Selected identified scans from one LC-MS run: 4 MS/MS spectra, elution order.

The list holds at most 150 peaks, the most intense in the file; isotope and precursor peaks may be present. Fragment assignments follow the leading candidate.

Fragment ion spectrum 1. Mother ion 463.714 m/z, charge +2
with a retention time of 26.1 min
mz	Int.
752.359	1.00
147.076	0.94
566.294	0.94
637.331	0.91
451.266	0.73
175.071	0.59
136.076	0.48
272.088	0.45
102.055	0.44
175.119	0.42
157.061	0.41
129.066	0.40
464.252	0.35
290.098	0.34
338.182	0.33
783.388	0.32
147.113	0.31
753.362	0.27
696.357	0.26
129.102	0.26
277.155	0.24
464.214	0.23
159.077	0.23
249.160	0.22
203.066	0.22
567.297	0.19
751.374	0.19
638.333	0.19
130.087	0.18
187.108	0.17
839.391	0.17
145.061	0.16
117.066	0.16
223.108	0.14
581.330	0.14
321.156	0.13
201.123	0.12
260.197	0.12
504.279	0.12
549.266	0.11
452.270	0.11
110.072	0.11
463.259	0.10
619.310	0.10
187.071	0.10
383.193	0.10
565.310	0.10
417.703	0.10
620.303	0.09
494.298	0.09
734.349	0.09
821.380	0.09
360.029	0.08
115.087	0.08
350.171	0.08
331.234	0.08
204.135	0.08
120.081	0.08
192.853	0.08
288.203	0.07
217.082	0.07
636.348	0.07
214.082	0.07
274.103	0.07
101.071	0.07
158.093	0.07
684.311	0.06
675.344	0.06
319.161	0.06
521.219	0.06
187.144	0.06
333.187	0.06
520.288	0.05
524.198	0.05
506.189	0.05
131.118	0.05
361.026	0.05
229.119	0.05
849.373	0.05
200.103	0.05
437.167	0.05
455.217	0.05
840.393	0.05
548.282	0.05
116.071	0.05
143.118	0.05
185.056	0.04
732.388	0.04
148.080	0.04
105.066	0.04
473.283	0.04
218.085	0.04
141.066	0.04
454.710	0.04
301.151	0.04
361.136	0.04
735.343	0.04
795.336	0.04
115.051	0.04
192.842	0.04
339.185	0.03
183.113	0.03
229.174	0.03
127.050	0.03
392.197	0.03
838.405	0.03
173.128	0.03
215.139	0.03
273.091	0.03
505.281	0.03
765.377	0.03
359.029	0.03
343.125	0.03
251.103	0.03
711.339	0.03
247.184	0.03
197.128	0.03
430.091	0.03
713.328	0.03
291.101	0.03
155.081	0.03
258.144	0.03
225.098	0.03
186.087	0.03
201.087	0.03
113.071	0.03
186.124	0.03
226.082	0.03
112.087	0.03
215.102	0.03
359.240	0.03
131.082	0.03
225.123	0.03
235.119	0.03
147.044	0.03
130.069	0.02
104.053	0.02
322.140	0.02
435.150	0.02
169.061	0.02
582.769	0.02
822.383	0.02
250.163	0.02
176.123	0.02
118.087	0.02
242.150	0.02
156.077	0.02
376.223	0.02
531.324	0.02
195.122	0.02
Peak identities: 175.119 y_1 +R, 338.182 y_2 +Y, 451.266 y_3 +L, 566.294 y_4 +N(+0.98), 637.331 y_5 +A, 752.359 y_6 +D, 839.391 y_7 +S, 175.071 b_2 +SS, 290.098 b_3 +D, 361.136 b_4 +A, 158.093 y_1-NH3, 321.156 y_2-NH3, 548.282 y_4-H2O, 549.266 y_4-NH3, 620.303 y_5-NH3, 734.349 y_6-H2O, 821.380 y_7-H2O, 157.061 b_2-H2O, 272.088 b_3-H2O, 343.125 b_4-H2O, 147.076 a_2, 454.710 precursor-H2O(2+), 159.077 int(DA-CO), 185.056 int(SD-H2O), 187.071 int(DA), 201.123 int(N(+0.98)L-CO), 203.066 int(SD), 229.119 int(N(+0.98)L), 249.160 int(LY-CO), 274.103 int(SDA), 277.155 int(LY), 112.087 R-NH3 immonium, 136.076 Y immonium, 148.080 a_2 isotope, 176.123 y_1 isotope, 250.163 int(LY-CO) isotope, 273.091 b_3-H2O isotope, 291.101 b_3 isotope, 339.185 y_2 isotope, 452.270 y_3 isotope, 567.297 y_4 isotope, 638.333 y_5 isotope, 753.362 y_6 isotope, 822.383 y_7-H2O isotope, 840.393 y_7 isotope
Best candidate: SSDAN(+0.98)LYR [very high]
Elemental formula: C38H59N11O16
Source protein: Cathelicidin antimicrobial peptide (CAMP, P49913)
Position in protein: 50-57
Residues whose order the peaks leave open: none

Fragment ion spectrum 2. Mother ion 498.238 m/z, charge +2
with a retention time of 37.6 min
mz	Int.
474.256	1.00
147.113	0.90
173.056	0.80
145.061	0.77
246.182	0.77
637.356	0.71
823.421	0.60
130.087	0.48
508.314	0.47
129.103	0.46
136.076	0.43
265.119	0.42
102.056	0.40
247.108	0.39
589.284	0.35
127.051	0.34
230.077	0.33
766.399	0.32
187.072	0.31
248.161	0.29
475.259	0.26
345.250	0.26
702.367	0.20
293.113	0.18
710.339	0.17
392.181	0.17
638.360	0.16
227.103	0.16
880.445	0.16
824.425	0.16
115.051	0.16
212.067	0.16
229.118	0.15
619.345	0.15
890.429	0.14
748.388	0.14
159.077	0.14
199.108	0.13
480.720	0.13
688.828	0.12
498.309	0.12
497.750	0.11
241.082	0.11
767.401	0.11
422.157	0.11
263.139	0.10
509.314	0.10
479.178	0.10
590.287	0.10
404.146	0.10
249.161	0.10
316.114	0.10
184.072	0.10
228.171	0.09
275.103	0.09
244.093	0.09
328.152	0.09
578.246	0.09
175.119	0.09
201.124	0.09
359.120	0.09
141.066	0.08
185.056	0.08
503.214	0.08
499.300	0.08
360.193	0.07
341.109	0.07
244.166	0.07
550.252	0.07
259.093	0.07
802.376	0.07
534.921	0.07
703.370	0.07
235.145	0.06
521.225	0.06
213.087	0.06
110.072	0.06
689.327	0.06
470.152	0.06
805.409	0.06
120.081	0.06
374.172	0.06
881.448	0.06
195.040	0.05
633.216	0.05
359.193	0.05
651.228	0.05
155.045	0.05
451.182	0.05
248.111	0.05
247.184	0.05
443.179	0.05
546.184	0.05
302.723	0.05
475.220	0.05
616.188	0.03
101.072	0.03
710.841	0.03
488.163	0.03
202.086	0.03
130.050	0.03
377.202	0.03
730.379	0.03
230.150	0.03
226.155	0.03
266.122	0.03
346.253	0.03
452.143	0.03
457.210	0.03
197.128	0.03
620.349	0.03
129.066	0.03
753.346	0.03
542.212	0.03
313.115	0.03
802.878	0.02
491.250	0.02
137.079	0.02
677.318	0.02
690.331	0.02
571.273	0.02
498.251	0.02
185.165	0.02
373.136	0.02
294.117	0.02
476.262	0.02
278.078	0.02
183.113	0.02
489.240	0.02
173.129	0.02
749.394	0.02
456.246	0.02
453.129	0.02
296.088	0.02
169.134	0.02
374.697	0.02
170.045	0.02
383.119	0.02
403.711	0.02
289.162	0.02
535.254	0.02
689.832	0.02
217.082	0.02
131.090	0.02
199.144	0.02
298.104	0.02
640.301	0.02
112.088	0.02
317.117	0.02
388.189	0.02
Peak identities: 147.113 y_1 +K, 246.182 y_2 +V, 345.250 y_3 +V, 508.314 y_4 +Y, 637.356 y_5 +E, 766.399 y_6 +Q(+0.98), 823.421 y_7 +G, 880.445 y_8 +G, 173.056 b_2 +DG, 230.077 b_3 +G, 359.120 b_4 +Q(+0.98), 488.163 b_5 +E, 651.228 b_6 +Y, 129.103 y_1-H2O, 130.087 y_1-NH3, 228.171 y_2-H2O, 619.345 y_5-H2O, 748.388 y_6-H2O, 374.697 y_6-H2O(2+), 805.409 y_7-H2O, 155.045 b_2-H2O, 212.067 b_3-H2O, 341.109 b_4-H2O, 470.152 b_5-H2O, 633.216 b_6-H2O, 145.061 a_2, 115.051 int(GG), 159.077 int(GQ(+0.98)-CO), 187.072 int(GQ(+0.98)), 199.144 int(VV), 235.145 int(YV-CO), 241.082 int(Q(+0.98)E-H2O), 244.093 int(GGQ(+0.98)), 259.093 int(Q(+0.98)E), 263.139 int(YV), 265.119 int(EY-CO), 275.103 int(EY-H2O), 293.113 int(EY), 298.104 int(GQ(+0.98)E-H2O), 316.114 int(GQ(+0.98)E), 373.136 int(GGQ(+0.98)E), 374.172 int(EYV-H2O), 392.181 int(EYV), 404.146 int(Q(+0.98)EY-H2O), 422.157 int(Q(+0.98)EY), 479.178 int(GQ(+0.98)EY), 491.250 int(EYVV), 521.225 int(Q(+0.98)EYV), 102.056 E immonium, 136.076 Y immonium, 131.090 y_1-NH3 isotope, 137.079 Y immonium isotope, 247.184 y_2 isotope, 266.122 int(EY-CO) isotope, 294.117 int(EY) isotope, 317.117 int(GQ(+0.98)E) isotope, 346.253 y_3 isotope, 509.314 y_4 isotope, 620.349 y_5-H2O isotope, 638.360 y_5 isotope, 749.394 y_6-H2O isotope, 767.401 y_6 isotope, 824.425 y_7 isotope, 881.448 y_8 isotope
Best candidate: DGGQ(+0.98)EYVVK [very high]
Elemental formula: C43H66N10O17
Source protein: Periplakin (PPL, O60437)
Position in protein: 987-995
Residues whose order the peaks leave open: none

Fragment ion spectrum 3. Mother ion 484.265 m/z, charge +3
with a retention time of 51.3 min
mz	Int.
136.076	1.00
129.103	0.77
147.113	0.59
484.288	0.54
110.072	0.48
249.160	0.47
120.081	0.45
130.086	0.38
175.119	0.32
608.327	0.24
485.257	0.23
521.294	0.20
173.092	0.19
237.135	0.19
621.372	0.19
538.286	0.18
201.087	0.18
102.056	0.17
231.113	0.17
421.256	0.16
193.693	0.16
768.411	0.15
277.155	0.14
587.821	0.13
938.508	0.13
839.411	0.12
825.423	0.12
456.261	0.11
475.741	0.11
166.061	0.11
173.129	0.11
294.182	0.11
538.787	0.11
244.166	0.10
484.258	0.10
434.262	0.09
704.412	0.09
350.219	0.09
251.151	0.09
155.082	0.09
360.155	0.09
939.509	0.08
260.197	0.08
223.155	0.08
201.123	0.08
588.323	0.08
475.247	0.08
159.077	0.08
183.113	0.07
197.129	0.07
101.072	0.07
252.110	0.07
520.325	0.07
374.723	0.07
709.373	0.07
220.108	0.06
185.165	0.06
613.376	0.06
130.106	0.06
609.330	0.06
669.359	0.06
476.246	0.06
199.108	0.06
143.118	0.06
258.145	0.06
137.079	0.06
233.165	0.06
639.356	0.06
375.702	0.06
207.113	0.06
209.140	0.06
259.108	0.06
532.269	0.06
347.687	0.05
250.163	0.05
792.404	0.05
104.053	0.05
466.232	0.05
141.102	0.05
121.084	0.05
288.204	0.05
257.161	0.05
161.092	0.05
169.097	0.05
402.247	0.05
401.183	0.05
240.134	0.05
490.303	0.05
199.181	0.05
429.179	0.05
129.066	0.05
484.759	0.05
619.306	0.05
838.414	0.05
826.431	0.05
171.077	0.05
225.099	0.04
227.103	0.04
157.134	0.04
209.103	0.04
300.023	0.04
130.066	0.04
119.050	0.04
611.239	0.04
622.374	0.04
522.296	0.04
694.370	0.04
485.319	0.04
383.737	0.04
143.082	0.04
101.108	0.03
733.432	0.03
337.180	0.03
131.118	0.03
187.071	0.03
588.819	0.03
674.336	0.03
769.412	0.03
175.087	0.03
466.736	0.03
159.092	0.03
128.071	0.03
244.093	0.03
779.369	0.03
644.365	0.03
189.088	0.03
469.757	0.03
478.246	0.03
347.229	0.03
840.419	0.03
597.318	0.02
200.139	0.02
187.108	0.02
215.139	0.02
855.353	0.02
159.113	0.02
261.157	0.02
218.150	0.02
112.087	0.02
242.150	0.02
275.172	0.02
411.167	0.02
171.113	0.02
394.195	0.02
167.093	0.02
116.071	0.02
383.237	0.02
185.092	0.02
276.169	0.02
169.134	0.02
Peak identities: 147.113 y_1 +K, 275.172 y_2 +Q, 639.356 y_5 +HNL, 825.423 y_7 +GQ(+0.98), 938.508 y_8 +L, 469.757 y_8(2+), 538.286 y_9(2+) +H, 587.821 y_10(2+) +V, 644.365 y_11(2+) +I, 277.155 b_2 +YI, 475.247 b_8(2+), 532.269 b_9(2+) +N, 129.103 y_1-H2O, 130.086 y_1-NH3, 257.161 y_2-H2O, 258.145 y_2-NH3, 484.288 y_4-H2O, 249.160 a_2, 350.219 int(IVH), 101.072 Q immonium, 101.108 K immonium, 110.072 H immonium, 136.076 Y immonium, 130.106 y_1-H2O isotope, 137.079 Y immonium isotope, 250.163 a_2 isotope, 538.787 y_9(2+) isotope, 588.323 y_10(2+) isotope, 588.819 y_10(2+) 2nd isotope, 826.431 y_7 isotope, 939.509 y_8 isotope
Best candidate: YIVHLGQ(+0.98)HNLQK [very high]
Elemental formula: C66H103N19O18
Source protein: Kallikrein-11 (KLK11, Q9UBX7)
Position in protein: 100-111
Residues whose order the peaks leave open: G6-Q7

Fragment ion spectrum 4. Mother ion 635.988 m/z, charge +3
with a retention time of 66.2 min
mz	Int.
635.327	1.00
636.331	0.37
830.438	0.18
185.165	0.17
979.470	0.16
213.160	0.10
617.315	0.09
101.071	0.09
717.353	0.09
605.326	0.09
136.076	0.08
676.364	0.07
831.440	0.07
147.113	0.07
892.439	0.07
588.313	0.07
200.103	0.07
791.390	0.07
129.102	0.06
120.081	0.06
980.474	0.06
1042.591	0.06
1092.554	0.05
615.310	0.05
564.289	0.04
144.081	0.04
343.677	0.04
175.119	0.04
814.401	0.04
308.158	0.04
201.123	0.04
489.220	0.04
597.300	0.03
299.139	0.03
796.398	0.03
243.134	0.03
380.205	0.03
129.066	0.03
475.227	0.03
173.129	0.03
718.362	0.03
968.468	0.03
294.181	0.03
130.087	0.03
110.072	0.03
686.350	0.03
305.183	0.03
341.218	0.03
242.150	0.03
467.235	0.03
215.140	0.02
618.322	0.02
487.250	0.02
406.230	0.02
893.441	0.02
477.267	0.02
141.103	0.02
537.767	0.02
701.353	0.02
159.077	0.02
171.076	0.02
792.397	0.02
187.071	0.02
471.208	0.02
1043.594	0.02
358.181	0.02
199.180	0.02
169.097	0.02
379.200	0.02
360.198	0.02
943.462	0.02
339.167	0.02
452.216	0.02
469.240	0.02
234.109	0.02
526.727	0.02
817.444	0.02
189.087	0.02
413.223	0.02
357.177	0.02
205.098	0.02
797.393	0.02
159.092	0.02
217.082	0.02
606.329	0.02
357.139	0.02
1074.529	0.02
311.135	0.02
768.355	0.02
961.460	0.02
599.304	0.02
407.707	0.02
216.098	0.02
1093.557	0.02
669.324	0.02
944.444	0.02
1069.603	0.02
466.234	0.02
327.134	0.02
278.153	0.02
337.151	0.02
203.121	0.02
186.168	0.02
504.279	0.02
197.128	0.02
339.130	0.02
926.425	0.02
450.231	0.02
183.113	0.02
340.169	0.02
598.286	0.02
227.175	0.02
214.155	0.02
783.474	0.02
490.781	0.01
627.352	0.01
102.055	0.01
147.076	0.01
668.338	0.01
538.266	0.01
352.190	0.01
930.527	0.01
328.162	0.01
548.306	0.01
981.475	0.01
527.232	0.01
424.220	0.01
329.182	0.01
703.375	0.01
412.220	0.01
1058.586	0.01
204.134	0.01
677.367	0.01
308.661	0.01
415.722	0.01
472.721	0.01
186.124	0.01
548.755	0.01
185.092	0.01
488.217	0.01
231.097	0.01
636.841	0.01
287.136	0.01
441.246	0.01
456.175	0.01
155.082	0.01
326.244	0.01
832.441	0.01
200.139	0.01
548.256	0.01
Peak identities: 147.113 y_1 +K, 305.183 y_3 +SA, 406.230 y_4 +T, 477.267 y_5 +A, 548.306 y_6 +A, 605.326 y_7 +G, 676.364 y_8 +A, 791.390 y_9 +D, 892.439 y_10 +T, 979.470 y_11 +S, 1092.554 y_12 +I, 564.289 y_18(3+), 216.098 b_2 +QS, 287.136 b_3 +A, 487.250 b_5 +SL, 615.310 b_6 +Q, 686.350 b_7 +A, 814.401 b_8 +Q, 129.102 y_1-H2O, 130.087 y_1-NH3, 200.139 y_2-H2O, 201.123 y_2-NH3, 961.460 y_11-H2O, 701.353 y_15-H2O(2+), 357.139 b_4-NH3, 469.240 b_5-H2O, 597.300 b_6-H2O, 598.286 b_6-NH3, 668.338 b_7-H2O, 669.324 b_7-NH3, 796.398 b_8-H2O, 101.071 a_1, 200.103 int(AGA), 328.162 int(QAQ), 329.182 int(SLQ), 441.246 int(LQAQ), 606.329 y_7 isotope, 677.367 y_8 isotope, 792.397 y_9 isotope, 893.441 y_10 isotope, 980.474 y_11 isotope, 981.475 y_11 2nd isotope, 1093.557 y_12 isotope
Best candidate: QSASLQAQISTDAGAATSAK [very high]
Elemental formula: C77H132N24O32
Source protein: Keratin, type I cytoskeletal 24 (KRT24, Q2M2I5)
Position in protein: 339-358
Residues whose order the peaks leave open: Q1-S2, S4-L5, S18-A19

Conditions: The material is from Homo sapiens. Sample details: material: saliva; clinical group: healthy; fraction: 4. Digestion of the proteins employed trypsin. Note that fragmentation was by HCD.